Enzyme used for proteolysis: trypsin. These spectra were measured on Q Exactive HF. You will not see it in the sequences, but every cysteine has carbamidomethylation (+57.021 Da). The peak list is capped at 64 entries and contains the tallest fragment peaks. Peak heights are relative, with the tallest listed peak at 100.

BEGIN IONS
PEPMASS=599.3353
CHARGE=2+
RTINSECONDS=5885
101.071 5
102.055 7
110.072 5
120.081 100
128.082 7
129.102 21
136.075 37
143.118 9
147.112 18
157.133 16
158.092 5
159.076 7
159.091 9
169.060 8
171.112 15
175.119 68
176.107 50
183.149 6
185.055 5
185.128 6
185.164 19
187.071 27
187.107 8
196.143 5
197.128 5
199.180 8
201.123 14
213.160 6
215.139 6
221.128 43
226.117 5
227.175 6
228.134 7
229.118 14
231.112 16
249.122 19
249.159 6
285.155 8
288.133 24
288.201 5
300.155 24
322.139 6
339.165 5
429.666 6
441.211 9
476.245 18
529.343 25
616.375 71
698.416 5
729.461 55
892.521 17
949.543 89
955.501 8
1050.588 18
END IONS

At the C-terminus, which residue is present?
R (arginine).

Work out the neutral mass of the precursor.
1196.656 Da, from (m/z − 1.00728) × 2.

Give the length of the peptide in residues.
It has 11 residues.

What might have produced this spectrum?
- FTGYLSGLAIR (0.99)

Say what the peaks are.
120.081 -> imm(F) | 136.075 -> imm(Y) | 143.118 -> int GL-28 | 157.133 -> int LA-28 | 158.092 -> y(1)-17 | 159.076 -> int TG | 171.112 -> int GL | 175.119 -> y(1) | 185.128 -> int LA | 201.123 -> int LS | 221.128 -> a(2) | 231.112 -> b(2)-18 | 249.122 -> b(2) | 288.133 -> b(3)-18 | 288.201 -> y(2) | 322.139 -> int TGY | 529.343 -> y(5) | 616.375 -> y(6) | 729.461 -> y(7) | 892.521 -> y(8) | 949.543 -> y(9) | 1050.588 -> y(10)

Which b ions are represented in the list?
b2.

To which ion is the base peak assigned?
The m/z 120.081 peak is imm(F), meaning the immonium ion of phenylalanine.